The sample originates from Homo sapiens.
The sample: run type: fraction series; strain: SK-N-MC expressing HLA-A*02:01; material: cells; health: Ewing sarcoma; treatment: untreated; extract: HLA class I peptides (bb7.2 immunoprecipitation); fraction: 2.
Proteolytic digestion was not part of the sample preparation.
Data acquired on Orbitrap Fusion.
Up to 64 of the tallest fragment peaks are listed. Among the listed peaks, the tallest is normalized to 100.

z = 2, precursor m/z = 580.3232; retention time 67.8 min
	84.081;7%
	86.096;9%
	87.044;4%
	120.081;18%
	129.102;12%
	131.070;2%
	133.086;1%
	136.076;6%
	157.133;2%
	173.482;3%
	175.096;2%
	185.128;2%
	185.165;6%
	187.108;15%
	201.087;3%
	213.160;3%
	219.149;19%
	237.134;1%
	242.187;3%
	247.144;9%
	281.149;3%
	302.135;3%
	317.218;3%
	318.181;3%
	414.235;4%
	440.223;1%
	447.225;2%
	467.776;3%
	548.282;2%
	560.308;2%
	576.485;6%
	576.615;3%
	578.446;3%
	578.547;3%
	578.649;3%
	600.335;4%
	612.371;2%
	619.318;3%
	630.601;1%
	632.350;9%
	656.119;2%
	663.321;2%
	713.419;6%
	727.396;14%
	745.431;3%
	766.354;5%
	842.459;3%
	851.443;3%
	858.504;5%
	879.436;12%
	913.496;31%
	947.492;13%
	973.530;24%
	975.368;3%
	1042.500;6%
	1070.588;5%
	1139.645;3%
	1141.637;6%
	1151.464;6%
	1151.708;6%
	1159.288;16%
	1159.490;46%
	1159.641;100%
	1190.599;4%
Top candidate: FVAELKGLDPA (0.99)
PTMs: none | Elemental formula: C54H86N12O16 | Mass error: +2.9 ppm | Cleavages seen: 8 of 10 | Neutral mass: 1158.632 Da
Interpreted peaks: 1159.641 = p+ | 913.496 = y9+ | 973.530 = b9+ | 219.149 = a2+ | 120.081 = immonium F | 187.108 = y2+ | 86.096 = immonium L/I | 247.144 = b2+ | 84.081 = immonium K-NH3 | 713.419 = y7+ | 858.504 = b8+ | 1070.588 = b10+ | 600.335 = y6+ | 414.235 = KGLD internal | 302.135 = y3+ | 745.431 = b7+ | 318.181 = b3+ | 842.459 = y8+ | 560.308 = b5+ | 447.225 = b4+
Likely interfering peptide: RLYDAM[+15.9949]IYV, charge 2, m/z 580.30; its peaks: 281.149 = y2+ | 548.282 = b4+ | 619.318 = b5+ | 766.354 = b6+ | 879.436 = b7+ | 1042.500 = b8+